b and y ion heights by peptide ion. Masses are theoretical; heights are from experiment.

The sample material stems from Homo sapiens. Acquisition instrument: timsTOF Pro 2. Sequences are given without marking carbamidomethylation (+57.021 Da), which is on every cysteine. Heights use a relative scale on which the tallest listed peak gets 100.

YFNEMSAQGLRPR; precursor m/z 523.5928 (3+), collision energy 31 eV
272.172 31 y2
311.139 8 b2
363.722 19 y6(2+)
399.241 17 y7(2+)
428.273 10 y3
442.757 21 y8(2+)
508.277 18 y9(2+)
541.357 11 y4
572.798 40 y10(2+)
598.378 16 y5
629.820 100 y11(2+)
703.354 41 y12(2+)
726.437 12 y6
884.506 10 y8
1015.547 12 y9

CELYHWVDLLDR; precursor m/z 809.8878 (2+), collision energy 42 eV
290.081 42 b2
403.165 59 b3
403.230 31 y3
516.314 39 y4
566.228 61 b4
631.341 15 y5
703.287 19 b5
730.409 100 y6
889.366 28 b6
916.489 84 y7
988.435 28 b7
1053.548 57 y8
1103.462 27 b8
1216.546 21 b9
1216.611 27 y9
1329.695 9 y10
1458.738 8 y11

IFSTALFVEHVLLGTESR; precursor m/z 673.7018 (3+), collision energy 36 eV
262.151 78 y2
275.135 12 y5(2+)
348.192 64 b3
391.194 53 y3
492.241 48 y4
506.283 42 y9(2+)
520.277 64 b5
549.263 34 y5
570.804 57 y10(2+)
573.303 61 b10(2+)
620.338 53 y11(2+)
662.347 65 y6
693.872 52 y12(2+)
750.414 56 y13(2+)
775.431 55 y7
780.429 25 b7
785.933 36 y14(2+)
836.457 89 y15(2+)
874.499 32 y8
879.477 38 b16(2+)
879.973 100 y16(2+)
953.507 63 y17(2+)
1011.558 54 y9
1140.601 51 y10
1239.669 56 y11
1386.738 43 y12
1499.822 20 y13

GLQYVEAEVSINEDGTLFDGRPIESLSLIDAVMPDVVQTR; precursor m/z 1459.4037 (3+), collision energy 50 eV
301.685 12 y5(2+)
561.303 31 b5
814.442 100 y7
890.425 47 b8
945.482 96 y8
989.494 97 b9
1252.619 41 b23(2+)

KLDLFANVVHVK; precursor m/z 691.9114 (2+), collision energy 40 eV
246.181 40 y2
357.213 40 b3
383.240 100 y3
470.297 20 b4
482.309 45 y4
581.377 31 y5
617.366 29 b5
688.403 20 b6
695.420 31 y6
766.457 21 y7
802.446 47 b7
901.514 27 b8
913.525 41 y8
1000.583 92 b9
1026.609 16 y9
1137.641 37 b10
1141.636 75 y10
1236.710 24 b11
1254.720 41 y11

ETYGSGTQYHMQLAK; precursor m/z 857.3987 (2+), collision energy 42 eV
331.234 84 y3
538.214 51 b5
590.333 82 y5
696.284 76 b7
727.392 100 y6
890.455 78 y7
1018.514 56 y8
1119.562 55 y9
1176.583 55 y10
1263.615 39 y11
1320.636 54 y12
1383.563 63 b12
1483.700 53 y13

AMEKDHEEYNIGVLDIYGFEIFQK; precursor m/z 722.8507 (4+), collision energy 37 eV
275.171 55 y2
422.240 49 y3
535.324 14 y4
575.249 65 b5
624.253 65 b10(2+)
664.366 31 y5
680.796 49 b11(2+)
709.306 100 b12(2+)
758.840 59 b13(2+)
811.435 29 y6
815.383 46 b14(2+)
868.456 72 y7
872.896 75 b15(2+)
1024.522 29 y17(2+)
1031.520 35 y8
1133.457 22 b9
1144.604 29 y9
1177.536 27 b20(2+)

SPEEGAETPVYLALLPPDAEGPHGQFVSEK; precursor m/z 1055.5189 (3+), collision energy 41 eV
314.135 26 b3
363.187 18 y3
443.177 34 b4
462.256 30 y4
500.199 31 b5
543.272 32 y10(2+)
571.236 48 b6
607.794 26 y11(2+)
643.312 28 y12(2+)
700.278 25 b7
749.352 31 y14(2+)
794.404 6 y7
797.878 100 y15(2+)
801.326 39 b8
854.420 31 y16(2+)
898.379 24 b9
910.963 21 y17(2+)
931.463 18 y8
946.481 24 y18(2+)
997.447 12 b10
1003.023 20 y19(2+)
1028.516 27 y9
1084.555 24 y20(2+)
1085.537 12 y10
1160.511 26 b11
1182.615 17 y22(2+)
1186.076 17 b23(2+)
1214.580 13 y11
1214.587 22 b24(2+)
1233.139 20 y23(2+)
1273.595 19 b12
1285.617 6 y12
1297.661 16 y24(2+)
1333.179 30 y25(2+)
1344.632 20 b13
1361.690 17 y26(2+)
1426.211 18 y27(2+)
1457.716 17 b14
1490.732 21 y28(2+)
1497.697 12 y14
1570.800 23 b15
1594.750 14 y15

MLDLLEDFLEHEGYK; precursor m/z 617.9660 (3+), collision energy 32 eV
245.132 28 b2
360.159 39 b3
367.198 48 y3
473.243 30 b4
496.240 43 y4
511.751 53 y8(2+)
569.264 78 y9(2+)
586.327 38 b5
633.299 60 y5
633.786 66 y10(2+)
690.328 77 y11(2+)
715.370 35 b6
746.870 50 y12(2+)
762.342 85 y6
804.383 100 y13(2+)
830.396 18 b7
860.925 50 y14(2+)
875.426 28 y7
977.465 26 b8
1022.494 10 y8
1137.521 15 y9
1266.564 23 y10
1379.648 17 y11
1492.732 17 y12

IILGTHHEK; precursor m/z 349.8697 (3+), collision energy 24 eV
354.675 95 y6(2+)
411.217 100 y7(2+)
413.214 72 y3
550.273 77 y4
708.342 78 y6
821.426 70 y7

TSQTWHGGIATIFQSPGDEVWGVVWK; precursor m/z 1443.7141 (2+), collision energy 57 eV
604.273 49 b5
741.331 100 b6
774.430 52 y6
855.374 46 b8
1002.541 35 y8
1253.627 75 b12